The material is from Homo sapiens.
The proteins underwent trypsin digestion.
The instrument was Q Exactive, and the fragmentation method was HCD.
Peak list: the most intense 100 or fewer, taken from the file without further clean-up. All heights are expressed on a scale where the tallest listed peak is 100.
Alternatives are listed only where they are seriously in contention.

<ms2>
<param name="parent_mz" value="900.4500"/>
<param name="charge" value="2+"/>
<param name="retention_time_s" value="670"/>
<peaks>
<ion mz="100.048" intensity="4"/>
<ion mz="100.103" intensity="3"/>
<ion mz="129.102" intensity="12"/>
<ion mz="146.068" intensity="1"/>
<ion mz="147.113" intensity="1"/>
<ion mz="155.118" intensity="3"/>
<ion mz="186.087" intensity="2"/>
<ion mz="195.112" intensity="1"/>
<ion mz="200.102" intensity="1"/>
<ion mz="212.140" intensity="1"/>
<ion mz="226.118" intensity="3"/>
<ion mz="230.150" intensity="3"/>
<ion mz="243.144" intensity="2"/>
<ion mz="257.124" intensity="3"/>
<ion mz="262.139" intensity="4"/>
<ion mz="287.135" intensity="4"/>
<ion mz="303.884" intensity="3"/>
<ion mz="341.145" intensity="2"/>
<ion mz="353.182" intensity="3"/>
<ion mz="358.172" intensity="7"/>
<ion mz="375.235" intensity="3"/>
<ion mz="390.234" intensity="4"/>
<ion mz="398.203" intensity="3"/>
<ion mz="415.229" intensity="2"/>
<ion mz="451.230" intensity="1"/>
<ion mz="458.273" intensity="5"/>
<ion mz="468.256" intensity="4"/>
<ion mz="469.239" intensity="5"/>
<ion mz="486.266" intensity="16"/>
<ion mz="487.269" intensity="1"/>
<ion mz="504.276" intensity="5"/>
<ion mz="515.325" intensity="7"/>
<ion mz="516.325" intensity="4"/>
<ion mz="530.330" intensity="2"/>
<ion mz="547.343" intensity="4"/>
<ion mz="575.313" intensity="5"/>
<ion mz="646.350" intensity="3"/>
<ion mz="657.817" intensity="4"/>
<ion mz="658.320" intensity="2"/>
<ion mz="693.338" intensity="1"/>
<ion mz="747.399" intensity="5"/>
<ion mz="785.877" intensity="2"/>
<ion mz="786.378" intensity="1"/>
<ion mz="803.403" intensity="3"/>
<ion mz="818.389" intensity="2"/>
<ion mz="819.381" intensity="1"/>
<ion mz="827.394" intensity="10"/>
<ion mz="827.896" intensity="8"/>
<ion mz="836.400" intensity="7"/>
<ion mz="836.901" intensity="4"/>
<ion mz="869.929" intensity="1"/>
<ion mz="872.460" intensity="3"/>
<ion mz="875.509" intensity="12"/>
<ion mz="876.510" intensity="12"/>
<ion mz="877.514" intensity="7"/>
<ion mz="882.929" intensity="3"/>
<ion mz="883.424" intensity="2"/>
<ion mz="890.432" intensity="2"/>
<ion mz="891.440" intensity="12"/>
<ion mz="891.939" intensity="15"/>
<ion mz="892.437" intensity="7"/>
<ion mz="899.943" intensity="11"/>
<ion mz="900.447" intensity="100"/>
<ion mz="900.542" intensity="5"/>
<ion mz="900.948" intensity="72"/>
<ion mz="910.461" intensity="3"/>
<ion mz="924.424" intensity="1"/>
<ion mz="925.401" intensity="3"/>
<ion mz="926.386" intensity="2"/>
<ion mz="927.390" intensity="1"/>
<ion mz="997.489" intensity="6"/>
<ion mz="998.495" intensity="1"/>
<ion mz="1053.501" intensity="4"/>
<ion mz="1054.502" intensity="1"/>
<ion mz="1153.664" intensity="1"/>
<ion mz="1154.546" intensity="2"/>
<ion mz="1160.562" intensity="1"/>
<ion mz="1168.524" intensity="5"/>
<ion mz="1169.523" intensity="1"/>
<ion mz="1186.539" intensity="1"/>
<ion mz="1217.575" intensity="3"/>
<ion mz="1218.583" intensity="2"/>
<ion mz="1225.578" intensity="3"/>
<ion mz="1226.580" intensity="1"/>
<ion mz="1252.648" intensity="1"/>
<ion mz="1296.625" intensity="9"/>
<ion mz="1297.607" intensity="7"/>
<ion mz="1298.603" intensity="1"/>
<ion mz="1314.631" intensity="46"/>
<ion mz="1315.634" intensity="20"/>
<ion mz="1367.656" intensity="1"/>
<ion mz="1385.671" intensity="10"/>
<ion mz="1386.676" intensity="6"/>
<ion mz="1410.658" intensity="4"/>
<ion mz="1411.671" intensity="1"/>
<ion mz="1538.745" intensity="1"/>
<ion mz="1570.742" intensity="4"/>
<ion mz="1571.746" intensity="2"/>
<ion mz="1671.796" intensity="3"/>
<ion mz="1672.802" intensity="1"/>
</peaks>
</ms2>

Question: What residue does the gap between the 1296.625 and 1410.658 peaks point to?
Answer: The spacing of 114.033 matches asparagine (N), whose residue mass is 114.043.

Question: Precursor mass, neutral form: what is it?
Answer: 1798.885 Da, the result of (m/z minus 1.00728) times 2.

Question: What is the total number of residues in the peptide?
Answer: Peptide length = 17 residues.

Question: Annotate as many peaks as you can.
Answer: 147.113 -> y1 | 262.139 -> y2 | 390.234 -> y3 | 504.276 -> y4 | 575.313 -> y5 | 646.350 -> y6 | 747.399 -> y7 | 910.461 -> y8 | 997.489 -> y9 | 1160.562 -> y10 | 1217.575 -> y11 | 1314.631 -> y12 | 657.817 -> y12++ | 1385.671 -> y13 | 693.338 -> y13++ | 1570.742 -> y15 | 785.877 -> y15++ | 1671.796 -> y16 | 836.400 -> y16++ | 230.150 -> b2 | 415.229 -> b4 | 486.266 -> b5 | 803.403 -> b8 | 890.432 -> b9 | 1053.501 -> b10 | 1154.546 -> b11 | 1225.578 -> b12 | 1296.625 -> b13 | 1410.658 -> b14 | 1538.745 -> b15 | 827.394 -> b16++ | 129.102 -> y1-H2O | 1297.607 -> y12-NH3 | 1367.656 -> y13-H2O | 212.140 -> b2-H2O | 398.203 -> b4-NH3 | 468.256 -> b5-H2O | 469.239 -> b5-NH3 | 818.389 -> b16-H2O++ | 458.273 -> a5 | 891.440 -> parent-H2O++ | 891.939 -> parent-NH3++ | 900.447 -> parent++ | 186.087 -> int GQ | 200.102 -> int QA | 226.118 -> int APG | 243.144 -> int NK | 257.124 -> int GQA | 287.135 -> int TGQ | 358.172 -> int NKN(deam) | 487.269 -> b5 isotope | 658.320 -> y12++ isotope | 786.378 -> y15++ isotope | 827.896 -> b16++ isotope | 836.901 -> y16++ isotope | 892.437 -> parent-NH3++ isotope | 900.948 -> parent++ isotope | 998.495 -> y9 isotope | 1054.502 -> b10 isotope | 1218.583 -> y11 isotope | 1226.580 -> b12 isotope | 1298.603 -> y12-NH3 isotope | 1315.634 -> y12 isotope | 1386.676 -> y13 isotope | 1411.671 -> b14 isotope | 1571.746 -> y15 isotope | 1672.802 -> y16 isotope

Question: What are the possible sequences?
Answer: KTGQAPGYSYTAANKN(deam)K
Posterior probability: 0.99

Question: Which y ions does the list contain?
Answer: y1, y2, y3, y4, y5, y6, y7, y8, y9, y10, y11, y12, y13, y15 and y16.

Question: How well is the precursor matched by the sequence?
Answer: The deviation from the calculated m/z of 900.4498 is +0.3 ppm.